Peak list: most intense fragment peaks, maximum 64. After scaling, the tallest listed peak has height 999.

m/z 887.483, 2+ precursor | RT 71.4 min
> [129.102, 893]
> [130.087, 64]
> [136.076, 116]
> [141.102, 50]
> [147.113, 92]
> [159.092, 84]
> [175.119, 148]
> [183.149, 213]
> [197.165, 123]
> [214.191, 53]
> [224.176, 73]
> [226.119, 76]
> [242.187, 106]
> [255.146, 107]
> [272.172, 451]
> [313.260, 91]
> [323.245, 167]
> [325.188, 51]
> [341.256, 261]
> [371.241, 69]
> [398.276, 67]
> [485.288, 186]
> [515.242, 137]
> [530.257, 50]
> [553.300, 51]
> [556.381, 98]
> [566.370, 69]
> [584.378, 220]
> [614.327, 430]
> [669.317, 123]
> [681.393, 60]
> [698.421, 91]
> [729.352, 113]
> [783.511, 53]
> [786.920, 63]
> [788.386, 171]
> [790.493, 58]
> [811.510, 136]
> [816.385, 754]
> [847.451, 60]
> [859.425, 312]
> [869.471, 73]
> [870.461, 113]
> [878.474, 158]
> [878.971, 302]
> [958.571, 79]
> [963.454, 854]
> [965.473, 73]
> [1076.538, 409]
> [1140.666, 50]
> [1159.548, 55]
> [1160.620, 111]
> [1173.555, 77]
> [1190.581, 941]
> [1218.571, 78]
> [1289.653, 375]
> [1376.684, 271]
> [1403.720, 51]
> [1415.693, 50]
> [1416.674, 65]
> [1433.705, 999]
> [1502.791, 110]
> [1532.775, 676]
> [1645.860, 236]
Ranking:
- KLVGSVNLFSDENVPR [99%]
Mods: none
Molecular formula: C78H128N22O25
Theoretical neutral mass: 1772.9421 Da
Matched intensity: 71%
From protein: Myb-binding protein 1A (MYBBP1A, Q9BQG0)
Observed mass: 1772.951 Da
Annotated peaks:
> [129.102, 893] [none]
> [130.087, 64] [none]
> [136.076, 116] [none]
> [141.102, 50] [none]
> [147.113, 92] [none]
> [159.092, 84] [none]
> [175.119, 148] [y1+]
> [183.149, 213] [none]
> [197.165, 123] [none]
> [214.191, 53] [a2+]
> [224.176, 73] [b2-H2O+]
> [226.119, 76] [none]
> [242.187, 106] [b2+]
> [255.146, 107] [y2-NH3+]
> [272.172, 451] [y2+]
> [313.260, 91] [a3+]
> [323.245, 167] [b3-H2O+]
> [325.188, 51] [none]
> [341.256, 261] [b3+]
> [371.241, 69] [y3+]
> [398.276, 67] [b4+]
> [485.288, 186] [y4+]
> [515.242, 137] [none]
> [530.257, 50] [y9-NH3++]
> [553.300, 51] [none]
> [556.381, 98] [a6+]
> [566.370, 69] [b6-H2O+]
> [584.378, 220] [b6+]
> [614.327, 430] [y5+]
> [669.317, 123] [none]
> [681.393, 60] [b7-NH3+]
> [698.421, 91] [b7+]
> [729.352, 113] [y6+]
> [783.511, 53] [a8+]
> [786.920, 63] [none]
> [788.386, 171] [none]
> [790.493, 58] [none]
> [811.510, 136] [b8+]
> [816.385, 754] [y7+]
> [847.451, 60] [none]
> [859.425, 312] [none]
> [869.471, 73] [none]
> [870.461, 113] [none]
> [878.474, 158] [p-H2O++]
> [878.971, 302] [p-NH3++]
> [958.571, 79] [b9+]
> [963.454, 854] [y8+]
> [965.473, 73] [none]
> [1076.538, 409] [y9+]
> [1140.666, 50] [none]
> [1159.548, 55] [none]
> [1160.620, 111] [none]
> [1173.555, 77] [y10-NH3+]
> [1190.581, 941] [y10+]
> [1218.571, 78] [none]
> [1289.653, 375] [none]
> [1376.684, 271] [y12+]
> [1403.720, 51] [b13+]
> [1415.693, 50] [y13-H2O+]
> [1416.674, 65] [y13-NH3+]
> [1433.705, 999] [y13+]
> [1502.791, 110] [b14+]
> [1532.775, 676] [y14+]
> [1645.860, 236] [y15+]

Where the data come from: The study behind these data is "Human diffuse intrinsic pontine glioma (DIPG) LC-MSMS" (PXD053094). The sample derives from Homo sapiens. Recorded for this sample: material: anti-Flag immunoprecipitate from whole-cell lysate; extract: Flag affinity pull-down, SDS-PAGE gel bands. Digestion enzyme: trypsin. Precursors were fragmented using HCD; instrument: Q Exactive HF.